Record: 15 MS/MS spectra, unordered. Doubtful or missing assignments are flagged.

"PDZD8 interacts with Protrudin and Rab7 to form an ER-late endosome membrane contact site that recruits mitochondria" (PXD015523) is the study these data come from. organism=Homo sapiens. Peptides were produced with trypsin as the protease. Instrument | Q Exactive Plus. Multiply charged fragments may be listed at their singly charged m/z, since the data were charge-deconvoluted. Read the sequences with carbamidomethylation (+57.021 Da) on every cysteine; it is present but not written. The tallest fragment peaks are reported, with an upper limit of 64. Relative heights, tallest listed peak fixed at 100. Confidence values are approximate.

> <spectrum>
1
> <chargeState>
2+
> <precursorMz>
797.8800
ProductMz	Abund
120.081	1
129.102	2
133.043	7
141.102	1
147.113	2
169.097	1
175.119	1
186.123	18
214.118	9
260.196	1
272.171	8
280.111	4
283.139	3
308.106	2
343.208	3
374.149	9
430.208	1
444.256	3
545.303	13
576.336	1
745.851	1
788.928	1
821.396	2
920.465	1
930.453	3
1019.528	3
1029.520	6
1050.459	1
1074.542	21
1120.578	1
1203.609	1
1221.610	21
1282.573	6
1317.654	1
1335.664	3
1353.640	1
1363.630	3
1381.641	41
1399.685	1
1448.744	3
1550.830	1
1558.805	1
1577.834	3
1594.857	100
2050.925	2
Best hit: MQRALGM[+15.9949]DMTTAPR, toss-up / M[+15.9949]QRALGMDMTTAPR, long shot / MQRALGMDM[+15.9949]TTAPR, long shot
Positional isomers that this scan does not fully resolve.
Peaks accounted for (first sequence): y1 at 175.119; y2 at 272.171; y3 at 343.208; y4 at 444.256; y5 at 545.303; b9 at 1050.459

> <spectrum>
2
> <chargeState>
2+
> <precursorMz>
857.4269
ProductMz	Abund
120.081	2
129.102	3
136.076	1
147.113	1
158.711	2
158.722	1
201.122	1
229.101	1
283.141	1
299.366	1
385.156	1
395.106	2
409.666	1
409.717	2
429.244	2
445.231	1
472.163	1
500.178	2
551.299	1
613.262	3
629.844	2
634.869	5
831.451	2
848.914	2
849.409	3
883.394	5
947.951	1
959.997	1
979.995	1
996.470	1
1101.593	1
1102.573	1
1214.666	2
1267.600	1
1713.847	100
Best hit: CLE[-18.0106]DLGNVLTSTPNAK, long shot / CLED[-18.0106]LGNVLTSTPNAK, long shot
Positional isomers that this scan does not fully resolve.
Peaks accounted for (first sequence): y1-18 at 129.102; y1 at 147.113; y2-17 at 201.122; b3 at 385.156; y4 at 429.244; b4 at 500.178; y11^2 at 551.299; b5 at 613.262; y8 at 831.451; p-17^2 at 848.914; b8 at 883.394; b9 at 996.470; y11 at 1101.593; y12 at 1214.666; b12-18 at 1267.600; p at 1713.847

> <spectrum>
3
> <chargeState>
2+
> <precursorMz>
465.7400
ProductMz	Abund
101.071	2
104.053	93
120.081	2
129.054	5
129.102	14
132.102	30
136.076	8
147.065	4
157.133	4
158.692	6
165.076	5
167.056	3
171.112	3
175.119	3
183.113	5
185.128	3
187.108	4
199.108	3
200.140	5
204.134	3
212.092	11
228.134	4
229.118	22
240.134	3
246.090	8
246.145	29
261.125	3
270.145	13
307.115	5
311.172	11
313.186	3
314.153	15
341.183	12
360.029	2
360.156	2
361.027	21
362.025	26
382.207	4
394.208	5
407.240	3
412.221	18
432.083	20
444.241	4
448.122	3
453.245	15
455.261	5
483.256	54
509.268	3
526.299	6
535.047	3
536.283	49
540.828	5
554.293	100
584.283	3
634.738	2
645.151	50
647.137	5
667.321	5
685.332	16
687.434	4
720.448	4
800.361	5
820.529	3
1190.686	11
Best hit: TPAAAAAMNL, near certain
Peaks accounted for: immonium M at 104.053; y1 at 132.102; a2 at 171.112; b2 at 199.108; y2-18 at 228.134; y2-17 at 229.118; int PAA at 240.134; int MN at 246.090; y2 at 246.145; b3 at 270.145; int PAAA at 311.172; a4 at 313.186; b4 at 341.183; y3-17 at 360.156; int PAAAA at 382.207; b5-18 at 394.208; b5 at 412.221; int PAAAAA at 453.245; a6 at 455.261; b6 at 483.256; a7 at 526.299; b7-18 at 536.283; b7 at 554.293; b8-18 at 667.321; b8 at 685.332

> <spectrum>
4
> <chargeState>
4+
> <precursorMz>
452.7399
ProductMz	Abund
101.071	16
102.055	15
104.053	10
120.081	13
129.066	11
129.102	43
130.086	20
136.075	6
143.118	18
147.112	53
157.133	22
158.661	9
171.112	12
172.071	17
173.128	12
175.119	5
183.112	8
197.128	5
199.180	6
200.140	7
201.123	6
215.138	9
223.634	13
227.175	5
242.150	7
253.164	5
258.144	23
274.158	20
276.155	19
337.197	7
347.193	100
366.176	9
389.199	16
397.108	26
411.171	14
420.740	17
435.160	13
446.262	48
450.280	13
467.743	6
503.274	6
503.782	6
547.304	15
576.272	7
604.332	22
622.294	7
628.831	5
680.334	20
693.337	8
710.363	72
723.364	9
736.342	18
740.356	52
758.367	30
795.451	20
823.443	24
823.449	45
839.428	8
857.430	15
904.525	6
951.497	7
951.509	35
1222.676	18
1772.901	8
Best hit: KAHLMEIQVN[-17.0265]GGTVAEK, likely
Peaks accounted for: immonium Q at 101.071; immonium E at 102.055; immonium M at 104.053; y1-18 at 129.102; y1-17 at 130.086; int VA-28 at 143.118; y1 at 147.112; int VA at 171.112; int TV-28 at 173.128; b2-17 at 183.112; b2 at 200.140; int TV at 201.123; y4^2 at 223.634; int IQ at 242.150; y2-18 at 258.144; y5^2 at 274.158; y2 at 276.155; b3 at 337.197; y3 at 347.193; y4 at 446.262; b4 at 450.280; b8-17^2 at 467.743; y5 at 547.304; y6 at 604.332; b6-17 at 693.337; b6 at 710.363; y8-18 at 740.356; y8 at 758.367; a7 at 795.451; b7 at 823.449; y9-18 at 839.428; y9 at 857.430; b8 at 951.509

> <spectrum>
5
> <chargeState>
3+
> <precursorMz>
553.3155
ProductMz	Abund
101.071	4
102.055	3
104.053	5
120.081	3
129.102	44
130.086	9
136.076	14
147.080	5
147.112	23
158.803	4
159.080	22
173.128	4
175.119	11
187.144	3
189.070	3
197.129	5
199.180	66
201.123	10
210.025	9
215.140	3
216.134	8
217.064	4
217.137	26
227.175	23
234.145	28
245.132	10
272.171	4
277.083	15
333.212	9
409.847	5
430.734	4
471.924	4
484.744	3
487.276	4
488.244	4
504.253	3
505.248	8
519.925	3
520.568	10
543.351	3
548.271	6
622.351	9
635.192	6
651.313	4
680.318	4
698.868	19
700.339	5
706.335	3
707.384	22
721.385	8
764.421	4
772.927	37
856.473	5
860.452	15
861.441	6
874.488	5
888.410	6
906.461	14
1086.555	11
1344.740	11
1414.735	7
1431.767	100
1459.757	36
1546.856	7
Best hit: IISTTAS[-18.0106]KTETPIVSK, toss-up / IISTT[-18.0106]ASKTETPIVSK, long shot
Positional isomers that this scan does not fully resolve.
Peaks accounted for (first sequence): immonium E at 102.055; y1-18 at 129.102; y1-17 at 130.086; y1 at 147.112; int IS-28 at 173.128; a2 at 199.180; int IS at 201.123; y4-17^2 at 215.140; y2-18 at 216.134; b2 at 227.175; y2 at 234.145; y3 at 333.212; y5 at 543.351; y12^2 at 622.351; y14-18^2 at 707.384; y15-17^2 at 764.421; y15^2 at 772.927; y8-18 at 856.473; y8 at 874.488; y13 at 1344.740; y14-17 at 1414.735; y14 at 1431.767

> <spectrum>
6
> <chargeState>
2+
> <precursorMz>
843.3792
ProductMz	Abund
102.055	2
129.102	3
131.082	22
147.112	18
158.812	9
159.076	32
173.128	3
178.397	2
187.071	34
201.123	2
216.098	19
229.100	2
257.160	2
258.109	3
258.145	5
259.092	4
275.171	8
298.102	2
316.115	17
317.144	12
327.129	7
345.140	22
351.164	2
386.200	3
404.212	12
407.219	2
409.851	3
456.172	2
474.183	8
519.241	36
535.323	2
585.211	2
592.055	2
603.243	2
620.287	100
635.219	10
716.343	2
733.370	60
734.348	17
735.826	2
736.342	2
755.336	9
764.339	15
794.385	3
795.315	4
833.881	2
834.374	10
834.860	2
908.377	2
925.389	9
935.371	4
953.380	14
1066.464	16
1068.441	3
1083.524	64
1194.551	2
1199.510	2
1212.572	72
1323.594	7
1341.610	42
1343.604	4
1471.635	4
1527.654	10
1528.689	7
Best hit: SAGEEED[-18.0106]GPVLTDEQK, very likely
Peaks accounted for: immonium E at 102.055; y1-18 at 129.102; a2 at 131.082; y1 at 147.112; b2 at 159.076; int GE at 187.071; b3 at 216.098; y2-18 at 257.160; int EQ at 258.109; y2-17 at 258.145; int EE at 259.092; y2 at 275.171; int GEE-18 at 298.102; int GEE at 316.115; a4 at 317.144; b4-18 at 327.129; b4 at 345.140; int D[-18.0106]GPV at 351.164; y3-18 at 386.200; y3 at 404.212; b5-18 at 456.172; b5 at 474.183; y4 at 519.241; b6-18 at 585.211; y5 at 620.287; y6-17 at 716.343; y6 at 733.370; y13^2 at 735.826; y14-18^2 at 755.336; y14^2 at 764.339; p-18^2 at 834.374; p-17^2 at 834.860; a10 at 925.389; b10-18 at 935.371; b10 at 953.380; b11 at 1066.464; y10 at 1083.524; y11-18 at 1194.551; y11 at 1212.572; y12-18 at 1323.594; y12 at 1341.610; y14 at 1527.654

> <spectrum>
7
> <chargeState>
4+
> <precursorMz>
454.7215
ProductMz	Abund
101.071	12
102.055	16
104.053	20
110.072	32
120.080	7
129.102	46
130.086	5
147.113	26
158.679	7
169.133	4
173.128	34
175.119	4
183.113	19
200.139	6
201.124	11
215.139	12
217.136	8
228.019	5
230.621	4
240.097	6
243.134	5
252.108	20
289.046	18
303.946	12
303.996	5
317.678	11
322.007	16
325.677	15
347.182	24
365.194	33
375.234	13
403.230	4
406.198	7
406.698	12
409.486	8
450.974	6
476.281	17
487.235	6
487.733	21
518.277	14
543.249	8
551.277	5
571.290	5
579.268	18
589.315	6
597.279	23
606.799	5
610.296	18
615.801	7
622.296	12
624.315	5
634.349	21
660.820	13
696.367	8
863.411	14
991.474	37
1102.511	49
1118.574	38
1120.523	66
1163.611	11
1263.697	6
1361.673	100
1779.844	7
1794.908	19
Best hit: HNLMTVEQNN[+0.9840]GSSQKK, likely / HNLMTVEQN[+0.9840]NGSSQKK, long shot
Positional isomers that this scan does not fully resolve.
Peaks accounted for (first sequence): immonium Q at 101.071; immonium E at 102.055; immonium M at 104.053; immonium H at 110.072; y1-18 at 129.102; y1-17 at 130.086; y1 at 147.113; int TV-28 at 173.128; int TV-18 at 183.113; int TV at 201.124; b2 at 252.108; y6^2 at 317.678; b3-18 at 347.182; b3 at 365.194; y9-18^2 at 487.235; y9-17^2 at 487.733; b5-18 at 579.268; b5 at 597.279; y11^2 at 610.296; y6 at 634.349; y12^2 at 660.820; y8 at 863.411; y9 at 991.474; y10-18 at 1102.511; y10 at 1120.523

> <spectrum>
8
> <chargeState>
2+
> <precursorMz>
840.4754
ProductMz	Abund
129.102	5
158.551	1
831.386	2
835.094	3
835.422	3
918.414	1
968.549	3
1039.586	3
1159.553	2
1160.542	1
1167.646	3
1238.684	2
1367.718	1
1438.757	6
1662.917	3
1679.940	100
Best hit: KIAEAQAKLAE[-18.0106]EQLR, long shot / KIAEAQAKLAEE[-18.0106]QLR, long shot
Positional isomers that this scan does not fully resolve.
Peaks accounted for (first sequence): y8 at 968.549; y9 at 1039.586; y10 at 1167.646; y11 at 1238.684; y12 at 1367.718; y13 at 1438.757; p at 1679.940

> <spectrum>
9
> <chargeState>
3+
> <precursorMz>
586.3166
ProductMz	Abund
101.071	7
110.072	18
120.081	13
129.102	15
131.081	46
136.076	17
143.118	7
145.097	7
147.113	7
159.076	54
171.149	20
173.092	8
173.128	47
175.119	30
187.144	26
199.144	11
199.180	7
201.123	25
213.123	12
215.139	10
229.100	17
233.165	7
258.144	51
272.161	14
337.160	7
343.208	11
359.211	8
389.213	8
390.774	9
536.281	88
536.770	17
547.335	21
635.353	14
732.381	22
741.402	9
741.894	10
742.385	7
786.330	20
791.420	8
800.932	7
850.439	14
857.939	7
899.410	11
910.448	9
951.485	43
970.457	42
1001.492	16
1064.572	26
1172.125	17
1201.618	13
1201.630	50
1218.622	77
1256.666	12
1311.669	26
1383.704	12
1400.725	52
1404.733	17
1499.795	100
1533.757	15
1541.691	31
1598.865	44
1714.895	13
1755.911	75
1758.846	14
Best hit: SAVVAQHLTNTVFVDR, near certain
Peaks accounted for: immonium Q at 101.071; immonium H at 110.072; immonium F at 120.081; a2 at 131.081; b2 at 159.076; int VV-28 at 171.149; int TV-28 at 173.128; y1 at 175.119; int LT-28 at 187.144; int VV at 199.144; int TV at 201.123; int LT at 215.139; b3 at 258.144; int AQH at 337.160; y3 at 389.213; y4 at 536.281; y5 at 635.353; y13-18^2 at 741.402; y13-17^2 at 741.894; y14-17^2 at 791.420; y7 at 850.439; y8 at 951.485; y9 at 1064.572; y10 at 1201.630; y11-18 at 1311.669; y12-17 at 1383.704; y12 at 1400.725; y13 at 1499.795; y14 at 1598.865

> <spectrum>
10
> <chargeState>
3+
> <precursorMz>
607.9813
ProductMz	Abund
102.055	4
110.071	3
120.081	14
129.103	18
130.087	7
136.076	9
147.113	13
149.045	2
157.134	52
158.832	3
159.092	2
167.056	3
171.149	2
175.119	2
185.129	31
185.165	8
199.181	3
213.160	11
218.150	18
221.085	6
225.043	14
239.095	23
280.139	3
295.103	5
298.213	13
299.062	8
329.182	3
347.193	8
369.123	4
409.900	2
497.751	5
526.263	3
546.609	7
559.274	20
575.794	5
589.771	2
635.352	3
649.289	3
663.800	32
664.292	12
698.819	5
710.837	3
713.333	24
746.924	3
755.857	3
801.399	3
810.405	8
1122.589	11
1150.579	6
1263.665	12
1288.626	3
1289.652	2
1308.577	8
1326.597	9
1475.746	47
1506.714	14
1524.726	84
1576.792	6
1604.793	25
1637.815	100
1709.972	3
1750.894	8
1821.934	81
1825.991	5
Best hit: ALIVVPYAEGVIPDEAK and a calcium ion in place of two protons (+37.947 Da), position not fixed by the fragments, very likely
Peaks accounted for: immonium E at 102.055; y1-18 at 129.103; y1-17 at 130.087; immonium Y at 136.076; y1 at 147.113; a2 at 157.134; b2 at 185.129; int IV-28 at 185.165; int IV at 213.160; y2 at 218.150; y5^2 at 280.139; b3 at 298.213; y3-18 at 329.182; y3 at 347.193; y15^3 at 546.609; y5 at 559.274; y12^2 at 663.800; y13^2 at 713.333; y15-18^2 at 810.405; a11 at 1122.589; b11 at 1150.579; b12 at 1263.665; y12-18 at 1308.577; y12 at 1326.597; b14 at 1475.746; y14-18 at 1506.714; y14 at 1524.726; a15 at 1576.792; b15 at 1604.793; y15 at 1637.815; y16 at 1750.894; p at 1821.934

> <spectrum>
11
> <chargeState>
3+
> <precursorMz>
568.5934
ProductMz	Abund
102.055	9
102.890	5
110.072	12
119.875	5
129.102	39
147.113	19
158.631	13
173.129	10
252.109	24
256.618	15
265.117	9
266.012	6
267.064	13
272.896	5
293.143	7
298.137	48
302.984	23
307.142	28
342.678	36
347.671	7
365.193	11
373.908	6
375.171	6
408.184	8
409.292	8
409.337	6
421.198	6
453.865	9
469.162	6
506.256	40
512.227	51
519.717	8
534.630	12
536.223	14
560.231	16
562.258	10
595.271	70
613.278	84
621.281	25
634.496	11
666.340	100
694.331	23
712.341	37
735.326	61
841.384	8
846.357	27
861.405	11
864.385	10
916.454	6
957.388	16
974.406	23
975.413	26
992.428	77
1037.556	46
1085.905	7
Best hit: HNLM[+15.9949]TVEQNN[+0.9840]GSSQK, near certain
Peaks accounted for: immonium E at 102.055; immonium H at 110.072; y1-18 at 129.102; y1 at 147.113; b2 at 252.109; b4^2 at 256.618; b5-18^2 at 298.137; b5^2 at 307.142; b6-18^2 at 347.671; b3 at 365.193; int NLM[+15.9949] at 375.171; b7^2 at 421.198; y5 at 506.256; b4 at 512.227; b5-18 at 595.271; b5 at 613.278; y6 at 621.281; b6-18 at 694.331; b6 at 712.341; y7 at 735.326; b7 at 841.384; y8-17 at 846.357; y9-18 at 974.406; y9-17 at 975.413; y9 at 992.428

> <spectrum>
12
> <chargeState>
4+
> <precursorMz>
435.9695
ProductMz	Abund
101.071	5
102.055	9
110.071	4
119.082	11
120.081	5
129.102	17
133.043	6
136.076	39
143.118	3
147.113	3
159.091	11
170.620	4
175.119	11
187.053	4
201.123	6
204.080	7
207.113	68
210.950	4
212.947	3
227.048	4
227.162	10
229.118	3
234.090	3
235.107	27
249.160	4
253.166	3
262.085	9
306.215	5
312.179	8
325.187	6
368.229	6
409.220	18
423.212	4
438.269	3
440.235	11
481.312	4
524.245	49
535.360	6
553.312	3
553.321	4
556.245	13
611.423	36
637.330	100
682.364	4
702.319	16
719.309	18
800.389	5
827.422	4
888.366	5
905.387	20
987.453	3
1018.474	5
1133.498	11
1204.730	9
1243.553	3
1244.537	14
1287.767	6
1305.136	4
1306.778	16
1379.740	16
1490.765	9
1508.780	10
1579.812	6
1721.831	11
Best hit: CAELEREVAELQHR via the M+1 peak, very likely
Peaks accounted for: immonium Q at 101.071; immonium E at 102.055; immonium H at 110.071; a1 at 133.043; y1 at 175.119; a2 at 204.080; y2 at 312.179; y3-17 at 423.212; y3 at 440.235; y4 at 553.321; y5 at 682.364; b8 at 987.453; y11 at 1379.740; y12-18 at 1490.765; y12 at 1508.780; y13 at 1579.812

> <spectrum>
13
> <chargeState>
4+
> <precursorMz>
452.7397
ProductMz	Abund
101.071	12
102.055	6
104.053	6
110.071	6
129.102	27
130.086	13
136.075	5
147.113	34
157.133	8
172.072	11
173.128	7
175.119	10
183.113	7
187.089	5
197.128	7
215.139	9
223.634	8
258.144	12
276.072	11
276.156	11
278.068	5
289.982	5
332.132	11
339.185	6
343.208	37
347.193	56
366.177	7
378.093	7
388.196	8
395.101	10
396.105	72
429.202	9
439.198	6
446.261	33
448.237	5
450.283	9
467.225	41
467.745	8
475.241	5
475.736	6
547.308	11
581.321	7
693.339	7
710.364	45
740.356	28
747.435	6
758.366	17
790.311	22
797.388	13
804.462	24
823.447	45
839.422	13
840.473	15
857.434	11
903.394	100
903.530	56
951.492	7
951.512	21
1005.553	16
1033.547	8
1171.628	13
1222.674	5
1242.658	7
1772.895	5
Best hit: KAHLMEIQVN[-17.0265]GGTVAEK, likely
Peaks accounted for: immonium Q at 101.071; immonium E at 102.055; immonium M at 104.053; immonium H at 110.071; y1-18 at 129.102; y1-17 at 130.086; y1 at 147.113; b2-17 at 183.113; y4^2 at 223.634; y2-18 at 258.144; y2 at 276.156; y3 at 347.193; y4 at 446.261; p-18^4 at 448.237; b4 at 450.283; b8-17^2 at 467.745; y5 at 547.308; b5 at 581.321; b6-17 at 693.339; b6 at 710.364; y8-18 at 740.356; y8 at 758.366; b7 at 823.447; y9-18 at 839.422; y9 at 857.434; b8 at 951.512; b9-17 at 1033.547

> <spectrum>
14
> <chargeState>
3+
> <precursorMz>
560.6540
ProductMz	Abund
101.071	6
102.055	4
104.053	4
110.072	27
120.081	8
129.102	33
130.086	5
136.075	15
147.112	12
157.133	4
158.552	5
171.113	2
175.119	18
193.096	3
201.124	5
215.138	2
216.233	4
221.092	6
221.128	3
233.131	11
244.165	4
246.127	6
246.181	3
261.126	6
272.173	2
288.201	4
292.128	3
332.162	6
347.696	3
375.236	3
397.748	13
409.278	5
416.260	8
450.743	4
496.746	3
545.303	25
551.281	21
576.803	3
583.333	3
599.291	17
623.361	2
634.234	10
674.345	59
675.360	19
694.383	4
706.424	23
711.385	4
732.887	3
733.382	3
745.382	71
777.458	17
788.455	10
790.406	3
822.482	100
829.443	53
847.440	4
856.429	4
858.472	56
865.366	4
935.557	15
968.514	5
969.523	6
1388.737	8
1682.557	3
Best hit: KIAE[-18.0106]AQAKLAEEQLR, likely
Peaks accounted for: immonium Q at 101.071; immonium E at 102.055; y1 at 175.119; y2 at 288.201; b7^2 at 347.696; y3 at 416.260; y4 at 545.303; y5 at 674.345; y12-18^2 at 675.360; b7 at 694.383; y6 at 745.382; b8 at 822.482; y7 at 858.472; b9 at 935.557; y8-17 at 969.523

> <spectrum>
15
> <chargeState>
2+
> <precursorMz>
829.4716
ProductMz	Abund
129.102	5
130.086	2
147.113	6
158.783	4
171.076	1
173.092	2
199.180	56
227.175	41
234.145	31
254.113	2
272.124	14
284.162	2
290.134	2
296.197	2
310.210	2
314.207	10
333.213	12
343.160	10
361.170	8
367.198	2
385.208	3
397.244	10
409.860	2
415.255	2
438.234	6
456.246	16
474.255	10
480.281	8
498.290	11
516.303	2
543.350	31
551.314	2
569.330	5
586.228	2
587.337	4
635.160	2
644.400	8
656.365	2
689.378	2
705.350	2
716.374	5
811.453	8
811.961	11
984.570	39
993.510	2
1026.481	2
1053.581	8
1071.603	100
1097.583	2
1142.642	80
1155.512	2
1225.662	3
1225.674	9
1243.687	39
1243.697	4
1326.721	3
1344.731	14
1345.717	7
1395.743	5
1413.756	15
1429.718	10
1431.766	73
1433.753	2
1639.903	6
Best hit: IISTTASKTE[-18.0106]TPIVSK, toss-up / IISTTASKT[-18.0106]ETPIVSK, long shot
Positional isomers that this scan does not fully resolve.
Peaks accounted for (first sequence): y1-18 at 129.102; y1-17 at 130.086; y1 at 147.113; int TA at 173.092; a2 at 199.180; b2 at 227.175; y2 at 234.145; int STT-18 at 272.124; int STT at 290.134; b3-18 at 296.197; int PIV at 310.210; b3 at 314.207; y3 at 333.213; int STTA at 361.170; b4-18 at 397.244; b4 at 415.255; b5-18 at 498.290; b5 at 516.303; y5 at 543.350; b6-18 at 569.330; b6 at 587.337; y6 at 644.400; b7-18 at 656.365; y9 at 984.570; y10 at 1071.603; b11-18 at 1097.583; y11 at 1142.642; y12-18 at 1225.674; y12 at 1243.687; y13-18 at 1326.721; y13 at 1344.731; y14-18 at 1413.756; y14 at 1431.766